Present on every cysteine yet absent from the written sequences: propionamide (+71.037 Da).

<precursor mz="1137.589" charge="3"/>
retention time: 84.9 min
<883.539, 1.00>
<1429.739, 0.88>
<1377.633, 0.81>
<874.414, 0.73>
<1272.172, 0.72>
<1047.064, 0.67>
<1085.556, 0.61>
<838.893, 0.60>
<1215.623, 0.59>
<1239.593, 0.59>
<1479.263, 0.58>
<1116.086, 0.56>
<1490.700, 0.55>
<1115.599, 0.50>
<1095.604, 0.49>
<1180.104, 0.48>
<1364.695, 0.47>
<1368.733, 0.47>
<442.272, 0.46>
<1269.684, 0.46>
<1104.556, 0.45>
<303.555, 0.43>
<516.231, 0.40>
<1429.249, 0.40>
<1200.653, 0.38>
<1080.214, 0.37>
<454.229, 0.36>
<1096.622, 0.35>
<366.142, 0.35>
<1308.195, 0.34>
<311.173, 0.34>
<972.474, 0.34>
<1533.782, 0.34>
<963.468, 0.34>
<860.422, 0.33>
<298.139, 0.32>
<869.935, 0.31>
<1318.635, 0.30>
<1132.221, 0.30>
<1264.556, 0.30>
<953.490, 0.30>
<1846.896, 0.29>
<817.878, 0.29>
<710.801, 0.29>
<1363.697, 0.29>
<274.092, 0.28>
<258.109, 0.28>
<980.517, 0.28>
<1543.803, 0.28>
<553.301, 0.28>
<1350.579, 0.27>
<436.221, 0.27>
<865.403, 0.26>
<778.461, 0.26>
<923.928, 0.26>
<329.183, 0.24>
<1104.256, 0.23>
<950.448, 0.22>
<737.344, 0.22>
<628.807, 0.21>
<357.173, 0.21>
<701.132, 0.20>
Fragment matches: 883.539 (y8) | 442.272 (y8 2+) | 1095.604 (y10 +PD) | 1269.684 (y12 +SS) | 1368.733 (y13 +V) | 1047.064 (y21 2+) | 1115.599 (y22 2+ +H) | 1180.104 (y23 2+ +E) | 1215.623 (y24 2+ +A) | 1272.172 (y25 2+ +L) | 1429.739 (y28 2+ +EN(+0.98)A) | 1479.263 (y29 2+ +V) | 1543.803 (y30 2+ +E) | 1085.556 (y32 3+ +PA) | 454.229 (b5) | 553.301 (b6 +V) | 1318.635 (b13) | 972.474 (b20 2+) | 1533.782 (b31 2+) | 436.221 (b5-H2O) | 963.468 (b10-H2O) | 298.139 (int PAE)
Assignment: VGPAEVEN(+0.98)ALAEHPAVAESAVVSSPDPVRGEVVK
Confidence in the match: 70%
Other possibilities: -
Neutral mass: 3409.745 Da

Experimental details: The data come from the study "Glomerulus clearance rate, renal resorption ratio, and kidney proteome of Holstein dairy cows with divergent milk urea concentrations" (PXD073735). The analysed material came from Bos taurus. Sample details: strain: German Holstein; material: kidney cortex and medulla; medium: total mixed ration, 15% crude protein. The protease here was trypsin. Instrument used: Q Exactive HF.